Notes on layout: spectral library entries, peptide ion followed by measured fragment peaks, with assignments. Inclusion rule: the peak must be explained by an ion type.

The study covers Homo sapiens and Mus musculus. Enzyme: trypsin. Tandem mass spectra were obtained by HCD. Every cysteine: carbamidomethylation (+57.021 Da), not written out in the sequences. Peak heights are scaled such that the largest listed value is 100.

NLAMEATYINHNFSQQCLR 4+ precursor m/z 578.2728
> 110.0714,16 = H immonium
> 120.0806,100 = F immonium
> 136.0755,48 = Y immonium
> 175.1185,34 = y1
> 200.1388,59 = a2
> 228.1336,34 = b2
> 288.2020,13 = y2
> 299.1713,19 = b3
> 448.2320,16 = y3
> 576.2903,19 = y4
> 652.3049,12 = y10++
> 704.3501,16 = y5
> 790.3802,17 = y12++
> 1052.4900,14 = y8
> 1189.5498,22 = y9
Assignment confidence: very strong, 99%

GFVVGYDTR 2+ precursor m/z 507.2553
> 120.0806,100 = F immonium
> 136.0754,14 = Y immonium
> 175.1185,9 = y1
> 177.1019,33 = a2
> 205.0968,33 = b2
> 276.1661,36 = y2
> 304.1651,16 = b3
> 611.2770,44 = y5
> 710.3459,46 = y6
> 809.4124,15 = y7
Assignment confidence: very strong, 99%